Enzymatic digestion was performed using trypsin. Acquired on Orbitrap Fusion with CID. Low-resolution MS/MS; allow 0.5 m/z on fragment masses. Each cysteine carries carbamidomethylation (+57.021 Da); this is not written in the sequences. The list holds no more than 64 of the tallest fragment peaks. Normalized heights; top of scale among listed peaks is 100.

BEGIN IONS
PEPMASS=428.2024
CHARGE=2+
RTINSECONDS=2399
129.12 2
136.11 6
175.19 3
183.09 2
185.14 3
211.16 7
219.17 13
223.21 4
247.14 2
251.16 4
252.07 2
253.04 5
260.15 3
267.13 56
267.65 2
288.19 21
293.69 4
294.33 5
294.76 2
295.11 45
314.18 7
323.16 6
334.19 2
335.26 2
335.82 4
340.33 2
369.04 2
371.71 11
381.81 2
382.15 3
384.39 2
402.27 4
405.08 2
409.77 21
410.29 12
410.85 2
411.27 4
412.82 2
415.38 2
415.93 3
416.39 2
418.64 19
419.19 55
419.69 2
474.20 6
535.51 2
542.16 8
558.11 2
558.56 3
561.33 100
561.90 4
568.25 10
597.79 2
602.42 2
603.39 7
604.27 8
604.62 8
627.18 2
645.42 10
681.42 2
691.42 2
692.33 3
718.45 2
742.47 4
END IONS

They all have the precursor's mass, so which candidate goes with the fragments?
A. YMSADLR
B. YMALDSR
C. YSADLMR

A; YMSADLR. The b and y ion matches total 9 for A, 5 for B and 6 for C.

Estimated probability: 0.95
Assigned peaks: 175.19 = y1, 267.13 = a2, 288.19 = y2, 295.11 = b2, 382.15 = b3, 419.19 = parent-H2O++, 474.20 = y4, 561.33 = y5, 568.25 = b5, 681.42 = b6, 692.33 = y6